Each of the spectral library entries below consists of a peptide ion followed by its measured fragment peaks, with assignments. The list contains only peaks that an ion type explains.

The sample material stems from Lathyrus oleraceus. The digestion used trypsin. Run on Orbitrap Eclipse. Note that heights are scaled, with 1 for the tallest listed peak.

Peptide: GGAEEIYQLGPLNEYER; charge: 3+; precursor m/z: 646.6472
977.468 1.00 <y(8)+>
920.448 0.81 <y(7)+>
710.311 0.59 <y(5)+>
1090.552 0.42 <y(9)+>
460.727 0.30 <y(7)++>
136.075 0.29 <imm(Y)>
823.395 0.27 <y(6)+>
292.128 0.20 <int YQ>
175.118 0.18 <y(1)+>
848.381 0.18 <b(8)+>
467.224 0.18 <y(3)+>
557.258 0.17 <b(6)+>
596.268 0.16 <y(4)+>
201.086 0.12 <int AE>
720.319 0.12 <b(7)+>
444.172 0.12 <b(5)+>
489.238 0.10 <y(8)++>
600.804 0.09 <y(10)-H2O++>
315.130 0.08 <b(4)+>
405.213 0.08 <int IYQ>
1018.485 0.07 <b(10)+>
529.261 0.07 <a(6)+>
960.445 0.06 <y(8)-NH3+>
426.161 0.06 <b(5)-H2O+>
903.425 0.06 <y(7)-NH3+>
539.247 0.06 <b(6)-H2O+>
330.130 0.06 <int AEE>
693.282 0.06 <y(5)-NH3+>
173.092 0.05 <int AE-CO>
1218.621 0.05 <y(10)+>
127.086 0.05 <int GP-CO>
259.092 0.05 <int EE>
155.081 0.05 <int GP>
Confidence: 0.99

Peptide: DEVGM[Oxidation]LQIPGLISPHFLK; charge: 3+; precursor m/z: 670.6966
1108.650 1.00 <y(10)+>
245.077 0.28 <b(2)+>
728.409 0.23 <y(6)+>
554.830 0.23 <y(10)++>
217.082 0.22 <a(2)+>
641.377 0.22 <y(5)+>
841.492 0.16 <y(7)+>
1011.597 0.16 <y(9)+>
789.347 0.09 <b(7)+>
242.150 0.08 <int LQ>
268.166 0.08 <int IPG>
446.207 0.08 <int GM[Oxidation]LQ>
548.203 0.08 <b(5)+>
1221.732 0.07 <y(11)+>
155.081 0.06 <int PG>
902.429 0.05 <b(8)+>
318.149 0.05 <int GM[Oxidation]L>
954.574 0.05 <y(8)+>
205.064 0.05 <int GM[Oxidation]>
544.327 0.05 <y(4)+>
661.289 0.05 <b(6)+>
407.266 0.04 <y(3)+>
725.348 0.04 <b(7)-CH4SO+>
304.134 0.04 <int VGM[Oxidation]>
838.432 0.04 <b(8)-CH4SO+>
1090.646 0.03 <y(10)-H2O+>
611.372 0.03 <y(11)++>
771.338 0.03 <b(7)-H2O+>
344.145 0.03 <b(3)+>
401.168 0.03 <b(4)+>
120.081 0.03 <imm(F)>
389.185 0.03 <int M[Oxidation]LQ>
214.155 0.03 <int LQ-CO>
417.217 0.03 <int VGM[Oxidation]L>
597.285 0.03 <b(6)-CH4SO+>
147.113 0.02 <y(1)+>
235.119 0.02 <int PH>
992.505 0.02 <b(10)-CH4SO+>
129.102 0.02 <y(1)-H2O+>
710.395 0.02 <y(6)-H2O+>
469.222 0.02 <int SPHF>
421.252 0.02 <y(7)++>
633.293 0.02 <a(6)+>
530.190 0.02 <b(5)-H2O+>
Confidence: 0.99

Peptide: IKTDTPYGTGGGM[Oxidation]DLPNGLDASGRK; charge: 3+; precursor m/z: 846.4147
1014.532 1.00 <y(10)+>
129.101 0.39 <y(1)-H2O+>
507.769 0.31 <y(10)++>
989.968 0.26 <y(20)++>
518.304 0.20 <y(5)+>
1148.532 0.20 <y(23)++>
803.435 0.19 <y(8)+>
633.330 0.15 <y(6)+>
705.814 0.14 <b(14)++>
1410.625 0.13 <b(14)+>
997.509 0.12 <y(10)-NH3+>
917.477 0.12 <y(9)+>
242.185 0.11 <b(2)+>
957.970 0.10 <y(20)-CH4SO++>
559.308 0.10 <b(5)+>
1116.530 0.09 <y(23)-CH4SO++>
1127.613 0.09 <y(11)+>
1040.492 0.08 <y(21)++>
564.311 0.08 <y(11)++>
1523.707 0.07 <b(15)+>
819.420 0.07 <b(7)+>
840.408 0.06 <precursor-H2O+++>
696.810 0.06 <b(14)-H2O++>
1140.018 0.06 <y(23)-NH3++>
808.719 0.06 <y(24)+++>
1098.504 0.06 <y(22)++ 13C>
499.257 0.06 <y(10)-NH3++>
746.413 0.06 <y(7)+>
458.260 0.06 <b(4)+>
977.489 0.05 <b(9)+>
981.461 0.05 <y(20)-NH3++>
541.297 0.05 <b(5)-H2O+>
447.266 0.05 <y(4)+>
1008.496 0.05 <y(21)-CH4SO++>
859.911 0.05 <y(18)++>
1346.625 0.04 <b(14)-CH4SO+>
825.082 0.04 <precursor-CH4SO+++>
446.224 0.04 <int KTDT>
1139.530 0.04 <y(23)-H2O++>
996.525 0.04 <y(10)-H2O+>
1098.009 0.03 <y(22)++>
212.102 0.03 <int PN>
780.873 0.03 <y(16)++>
1242.641 0.03 <y(12)+>
360.236 0.03 <y(3)+>
Confidence: 0.99

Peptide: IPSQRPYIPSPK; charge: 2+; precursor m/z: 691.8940
635.352 1.00 <y(11)++>
244.165 0.81 <y(2)+>
955.534 0.69 <b(8)+>
1139.618 0.53 <b(10)+>
682.888 0.43 <precursor-H2O++>
927.540 0.37 <a(8)+>
428.250 0.36 <y(4)+>
842.451 0.26 <b(7)+>
1111.624 0.17 <a(10)+>
1121.606 0.16 <b(10)-H2O+>
410.240 0.15 <y(4)-H2O+>
226.155 0.15 <y(2)-H2O+>
1172.641 0.13 <y(10)+>
626.346 0.13 <y(11)-H2O++>
683.379 0.10 <precursor-NH3++>
129.102 0.08 <y(1)-H2O+>
1269.694 0.08 <y(11)+>
814.455 0.08 <a(7)+>
331.197 0.07 <y(3)+>
582.336 0.07 <b(5)+>
801.449 0.07 <y(7)+>
147.113 0.06 <y(1)+>
421.730 0.06 <b(7)++>
570.315 0.05 <b(10)++>
183.149 0.05 <a(2)+>
561.308 0.05 <b(10)-H2O++>
478.271 0.05 <b(8)++>
586.824 0.04 <y(10)++>
541.336 0.04 <y(5)+>
185.091 0.03 <int PS>
825.428 0.03 <b(7)-NH3+>
957.546 0.03 <y(8)+>
729.370 0.03 <int PSQRPY>
526.794 0.02 <b(9)++>
130.086 0.02 <y(1)-NH3+>
211.144 0.02 <b(2)+>
157.097 0.02 <int PS-CO>
Confidence: 0.99